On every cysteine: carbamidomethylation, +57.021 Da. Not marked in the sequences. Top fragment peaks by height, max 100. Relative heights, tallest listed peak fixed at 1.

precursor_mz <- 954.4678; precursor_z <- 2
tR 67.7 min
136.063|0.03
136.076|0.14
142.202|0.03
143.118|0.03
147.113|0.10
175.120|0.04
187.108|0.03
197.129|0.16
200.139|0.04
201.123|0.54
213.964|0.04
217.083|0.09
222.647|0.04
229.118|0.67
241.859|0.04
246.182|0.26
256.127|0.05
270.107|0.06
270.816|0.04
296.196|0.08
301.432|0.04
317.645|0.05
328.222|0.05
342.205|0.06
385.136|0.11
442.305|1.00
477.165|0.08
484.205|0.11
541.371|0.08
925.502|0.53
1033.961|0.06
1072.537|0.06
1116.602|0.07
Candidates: {"DLLSEYDFPGDDVPVVK": "90%"}
Monoisotopic mass: 1906.9200 Da | Precursor error: +0.5 ppm | Bonds covered: 7 of 16 | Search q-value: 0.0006
Annotated peaks: y1 at 147.113, y2 at 246.182, y4 at 442.305, y5 at 541.371, y9 at 925.502, b2 at 229.118, b3 at 342.205, y3-NH3 at 328.222, a2 at 201.123, int VP at 197.129, int SE at 217.083, int PGD at 270.107, int VPV at 296.196, int PGDD at 385.136, int PGDDV at 484.205, Imm-Y at 136.076

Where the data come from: Proteomics-type runs of Bacillus samples. Experimental condition: organism: Bacillus sp. Proteolytic enzyme: trypsin.